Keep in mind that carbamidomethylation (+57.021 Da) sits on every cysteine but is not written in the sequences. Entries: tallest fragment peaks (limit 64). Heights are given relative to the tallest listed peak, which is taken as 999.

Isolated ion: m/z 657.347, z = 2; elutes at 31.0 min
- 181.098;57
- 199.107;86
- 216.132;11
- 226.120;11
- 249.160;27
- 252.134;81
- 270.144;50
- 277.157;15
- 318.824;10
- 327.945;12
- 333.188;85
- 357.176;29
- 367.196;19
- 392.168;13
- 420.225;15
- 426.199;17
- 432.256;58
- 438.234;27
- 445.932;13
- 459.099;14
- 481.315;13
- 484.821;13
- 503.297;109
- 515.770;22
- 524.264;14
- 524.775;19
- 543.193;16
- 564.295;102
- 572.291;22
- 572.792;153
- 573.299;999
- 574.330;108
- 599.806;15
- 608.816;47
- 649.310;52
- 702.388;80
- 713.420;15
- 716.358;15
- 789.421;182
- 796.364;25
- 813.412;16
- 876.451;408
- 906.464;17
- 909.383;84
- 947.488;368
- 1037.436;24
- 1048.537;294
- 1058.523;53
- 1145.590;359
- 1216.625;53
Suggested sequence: PAPTASSQAAVSAR (very strong)
Mods: none
Chemical formula: C54H92N18O20
Monoisotopic mass: 1312.6735 Da
Intensity explained: 84%
Bond coverage: 11 of 13
Organism: Homo sapiens
Residues whose order the peaks leave open: S12-R14
Explained peaks: y12^2+ (573.299); y9 (876.451); y10 (947.488); y12 (1145.590); y11 (1048.537); y8 (789.421); y5 (503.297); y6 (574.330); y12-H2O^2+ (564.295); int PT (199.107); y3 (333.188); int APT-H2O (252.134); y7 (702.388); y4 (432.256); int PT-H2O (181.098); y13 (1216.625); int APT (270.144); y13^2+ (608.816); int PTAS (357.176); b5 (438.234); y11-H2O^2+ (515.770); b4 (367.196); y11^2+ (524.775); y13-H2O^2+ (599.806); b5-H2O (420.225)

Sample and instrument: organism=Homo sapiens. Recorded for this sample: run type: fraction series; material: cell lysate tryptic digest; method: 2D SCX-RP UHPLC-MS/MS, long gradients; fraction: SCX 20 mM salt step. The fragments were produced by HCD.